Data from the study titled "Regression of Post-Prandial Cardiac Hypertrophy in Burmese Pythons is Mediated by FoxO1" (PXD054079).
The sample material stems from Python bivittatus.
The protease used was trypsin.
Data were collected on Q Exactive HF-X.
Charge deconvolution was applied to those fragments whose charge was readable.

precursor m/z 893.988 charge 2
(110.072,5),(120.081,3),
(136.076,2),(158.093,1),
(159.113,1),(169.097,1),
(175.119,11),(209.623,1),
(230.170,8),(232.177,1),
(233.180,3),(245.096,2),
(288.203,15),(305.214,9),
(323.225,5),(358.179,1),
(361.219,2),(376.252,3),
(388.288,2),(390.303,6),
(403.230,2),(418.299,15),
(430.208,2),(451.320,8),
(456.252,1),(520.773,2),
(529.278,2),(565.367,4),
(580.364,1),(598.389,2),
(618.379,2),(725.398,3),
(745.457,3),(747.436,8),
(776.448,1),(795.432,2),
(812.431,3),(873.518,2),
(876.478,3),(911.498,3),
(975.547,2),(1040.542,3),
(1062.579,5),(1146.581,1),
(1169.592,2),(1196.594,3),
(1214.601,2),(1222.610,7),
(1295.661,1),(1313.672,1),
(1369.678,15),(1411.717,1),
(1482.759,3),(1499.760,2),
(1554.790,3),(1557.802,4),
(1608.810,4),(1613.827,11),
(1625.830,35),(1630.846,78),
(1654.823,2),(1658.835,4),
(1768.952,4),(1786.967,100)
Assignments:
mz,ion
120.081,immonium F
158.093,y1-NH3
175.119,y1
305.214,tag ion
361.219,y3
390.303,a1
418.299,b1
565.367,b2
725.398,b3
747.436,y7
812.431,b4
876.478,y8
911.498,b5
975.547,y9
1040.542,b6
1062.579,y10
1196.594,b8-H2O
1214.601,b8
1222.610,y11
1295.661,b9-H2O
1313.672,b9
1369.678,y12
1786.967,precursor
Peptide matches:
* (tmtpro)-LFC(cam)SVESSVLSVR | 0.99
Modifications: a TMTpro tag on the N-terminus and carbamidomethylation on C3; Calculated mass: 1785.9620 Da; Matched intensity: 47%; From protein: Titin (TTN, A0A9F5I8Y1); Location: 32028-32040; Measured neutral mass: 1785.961 Da; Order not fixed by the main ion series: S11-V12